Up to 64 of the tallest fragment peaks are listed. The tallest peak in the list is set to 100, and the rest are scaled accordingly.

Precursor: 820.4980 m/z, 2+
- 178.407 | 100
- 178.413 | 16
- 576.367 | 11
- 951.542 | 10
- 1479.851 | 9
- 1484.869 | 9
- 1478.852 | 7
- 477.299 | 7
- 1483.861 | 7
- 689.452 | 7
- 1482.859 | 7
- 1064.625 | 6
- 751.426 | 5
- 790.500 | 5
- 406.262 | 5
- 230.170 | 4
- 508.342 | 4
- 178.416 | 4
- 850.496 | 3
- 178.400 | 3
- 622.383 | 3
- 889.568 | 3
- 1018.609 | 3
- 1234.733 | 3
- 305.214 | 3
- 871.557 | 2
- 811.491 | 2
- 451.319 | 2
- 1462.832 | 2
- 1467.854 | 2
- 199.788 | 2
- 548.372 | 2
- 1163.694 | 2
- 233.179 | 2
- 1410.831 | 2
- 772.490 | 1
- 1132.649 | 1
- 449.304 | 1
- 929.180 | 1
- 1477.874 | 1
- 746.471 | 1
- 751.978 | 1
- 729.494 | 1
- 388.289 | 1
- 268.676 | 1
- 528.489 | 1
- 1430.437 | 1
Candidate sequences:
  (tmtpro)-TAVITVENGK(tmtpro), probability 99%
Modified residues: a TMTpro tag on the N-terminus and a TMTpro tag on K10; Mass error: +0.8 ppm; Explained intensity: 34%; Backbone bonds with an ion: 9 of 9; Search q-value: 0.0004; Protein match: Kynurenine/alpha-aminoadipate aminotransferase, mitochondrial (AADAT, Q8N5Z0); Species: Homo sapiens; Neutral mass: 1638.981 Da; Order taken from the database: none
Fragment matches: intact tag (305.214); b1 (406.262); a2 (449.304); y1 (451.319); b2 (477.299); y2 (508.342); a3 (548.372); b3 (576.367); y3 (622.383); b4 (689.452); y4 (751.426); b5-H2O (772.490); b5 (790.500); prec-H2O 2+ (811.491); y5 (850.496); b6-H2O (871.557); b6 (889.568); y6 (951.542); b7 (1018.609); y7 (1064.625); b8 (1132.649); y8 (1163.694); y9 (1234.733)

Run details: The sample was taken from Homo sapiens. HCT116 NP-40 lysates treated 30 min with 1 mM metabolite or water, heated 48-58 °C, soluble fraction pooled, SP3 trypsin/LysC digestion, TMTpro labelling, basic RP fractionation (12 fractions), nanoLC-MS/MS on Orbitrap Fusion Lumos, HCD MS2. Experimental condition: strain: HCT116; material: cell lysate; extract: soluble fraction after 48-58 °C heat gradient; multiplexed treatments: water control, O-acetyl-ADP-ribose, ADP-ribose, nicotinamide, NAD, AMP (1 mM each). Protease: trypsin. Instrument and fragmentation method: Orbitrap Fusion Lumos, HCD.